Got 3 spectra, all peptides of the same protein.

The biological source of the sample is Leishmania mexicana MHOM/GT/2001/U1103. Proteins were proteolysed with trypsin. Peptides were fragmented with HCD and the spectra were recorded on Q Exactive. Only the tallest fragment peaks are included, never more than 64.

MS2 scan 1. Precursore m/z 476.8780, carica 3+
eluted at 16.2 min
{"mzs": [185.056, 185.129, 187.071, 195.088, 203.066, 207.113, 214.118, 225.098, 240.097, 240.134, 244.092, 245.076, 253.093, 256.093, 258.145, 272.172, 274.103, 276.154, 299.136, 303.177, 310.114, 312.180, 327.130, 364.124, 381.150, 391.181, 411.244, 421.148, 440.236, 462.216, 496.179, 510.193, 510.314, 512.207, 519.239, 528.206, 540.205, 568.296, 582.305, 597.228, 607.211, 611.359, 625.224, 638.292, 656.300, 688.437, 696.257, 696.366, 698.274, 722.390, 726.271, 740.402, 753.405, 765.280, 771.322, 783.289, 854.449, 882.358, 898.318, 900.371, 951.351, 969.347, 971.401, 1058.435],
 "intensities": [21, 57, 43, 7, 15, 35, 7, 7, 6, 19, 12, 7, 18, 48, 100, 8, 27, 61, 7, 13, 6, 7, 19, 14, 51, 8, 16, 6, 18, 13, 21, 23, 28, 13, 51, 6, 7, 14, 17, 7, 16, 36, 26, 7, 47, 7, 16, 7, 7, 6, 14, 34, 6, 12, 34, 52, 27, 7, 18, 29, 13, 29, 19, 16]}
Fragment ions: [(185.129, "b2"), (244.092, "internal GAD"), (256.093, "internal ADS-H2O"), (258.145, "y2-H2O"), (274.103, "internal ADS"), (276.154, "y2"), (310.114, "internal DHG"), (381.150, "internal DHGA"), (391.181, "y3"), (462.216, "y4"), (519.239, "y5"), (638.292, "y6-H2O"), (656.300, "y6"), (771.322, "y7"), (882.358, "y8-H2O"), (900.371, "y8"), (971.401, "y9"), (1058.435, "y10")]
Proposed sequence: ALADSAEDHGADEK
Estimated probability: 0.99

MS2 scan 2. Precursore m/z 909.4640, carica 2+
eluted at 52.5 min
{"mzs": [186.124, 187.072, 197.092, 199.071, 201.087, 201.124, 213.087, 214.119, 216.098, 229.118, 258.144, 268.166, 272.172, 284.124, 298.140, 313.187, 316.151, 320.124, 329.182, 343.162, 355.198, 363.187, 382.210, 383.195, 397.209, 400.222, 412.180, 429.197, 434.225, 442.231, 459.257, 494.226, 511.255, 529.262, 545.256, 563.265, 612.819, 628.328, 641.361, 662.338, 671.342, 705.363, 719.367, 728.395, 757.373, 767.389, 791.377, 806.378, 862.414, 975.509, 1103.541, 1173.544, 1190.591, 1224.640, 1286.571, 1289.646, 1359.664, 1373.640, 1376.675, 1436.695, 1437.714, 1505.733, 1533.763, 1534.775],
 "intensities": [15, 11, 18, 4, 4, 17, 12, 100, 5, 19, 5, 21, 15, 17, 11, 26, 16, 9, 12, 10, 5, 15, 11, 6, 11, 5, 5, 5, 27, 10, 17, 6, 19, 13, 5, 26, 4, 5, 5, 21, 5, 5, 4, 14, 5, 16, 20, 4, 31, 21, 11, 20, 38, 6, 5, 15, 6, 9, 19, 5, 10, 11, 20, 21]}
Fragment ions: [(186.124, "a2"), (197.092, "b2-NH3"), (201.087, "internal AE"), (201.124, "internal VE-CO"), (214.119, "b2"), (216.098, "internal SQ"), (229.118, "internal VE"), (258.144, "y2-H2O"), (298.140, "internal VES-H2O"), (313.187, "b3"), (316.151, "internal VES"), (329.182, "internal SQL"), (343.162, "internal NVE"), (363.187, "y3"), (400.222, "internal SQLA"), (429.197, "internal AEVE"), (434.225, "y4"), (442.231, "b4"), (511.255, "b5-H2O"), (529.262, "b5"), (545.256, "y5-H2O"), (563.265, "y5"), (628.328, "b6"), (662.338, "y6"), (791.377, "y7"), (862.414, "y8"), (975.509, "y9"), (1190.591, "y11"), (1289.646, "y12"), (1359.664, "y13-NH3"), (1376.675, "y13"), (1437.714, "b14-H2O"), (1505.733, "y14")]
Proposed sequence: VNVESVSQLAEVEASEK
Estimated probability: 0.99

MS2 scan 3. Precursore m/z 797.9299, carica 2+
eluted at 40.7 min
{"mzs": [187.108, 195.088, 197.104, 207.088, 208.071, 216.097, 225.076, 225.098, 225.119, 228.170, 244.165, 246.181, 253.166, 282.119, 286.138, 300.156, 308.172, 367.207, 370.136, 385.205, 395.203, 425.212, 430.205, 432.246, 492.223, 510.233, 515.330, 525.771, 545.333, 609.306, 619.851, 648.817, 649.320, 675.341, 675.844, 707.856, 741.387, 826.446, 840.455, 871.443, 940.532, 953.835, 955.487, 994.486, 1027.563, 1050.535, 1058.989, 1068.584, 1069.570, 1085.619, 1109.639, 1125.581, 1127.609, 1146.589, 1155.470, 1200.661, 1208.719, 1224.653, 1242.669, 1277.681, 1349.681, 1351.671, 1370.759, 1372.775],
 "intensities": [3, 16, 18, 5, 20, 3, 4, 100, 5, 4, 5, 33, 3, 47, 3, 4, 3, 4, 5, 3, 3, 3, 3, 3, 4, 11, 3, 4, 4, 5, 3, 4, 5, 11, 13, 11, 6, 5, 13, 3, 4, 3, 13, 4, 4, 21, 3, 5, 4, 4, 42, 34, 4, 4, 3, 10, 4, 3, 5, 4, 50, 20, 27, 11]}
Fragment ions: [(195.088, "internal HG"), (197.104, "a2"), (207.088, "b2-H2O"), (225.098, "b2"), (228.170, "y2-H2O"), (246.181, "y2"), (282.119, "b3"), (286.138, "internal GID"), (300.156, "internal DIA"), (308.172, "internal HGI"), (367.207, "a4"), (395.203, "b4"), (432.246, "y4"), (492.223, "b5-H2O"), (510.233, "b5"), (525.771, "b10++"), (545.333, "y5"), (609.306, "b6"), (675.341, "b13++"), (675.844, "b13++ 13C"), (1050.535, "b10"), (1085.619, "y10"), (1146.589, "b11-NH3"), (1200.661, "y11"), (1349.681, "b13"), (1370.759, "y13")]
Proposed sequence: SHGIDVIRGDIADVK
Estimated probability: 0.99

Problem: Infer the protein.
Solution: CCT-beta (LMXM_27_1260, E9AZ29).

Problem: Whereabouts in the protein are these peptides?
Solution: ALADSAEDHGADEK (139-152), VNVESVSQLAEVEASEK (255-271), SHGIDVIRGDIADVK (474-488).

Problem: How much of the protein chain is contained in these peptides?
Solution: covered=46; length=529 residues; coverage=9%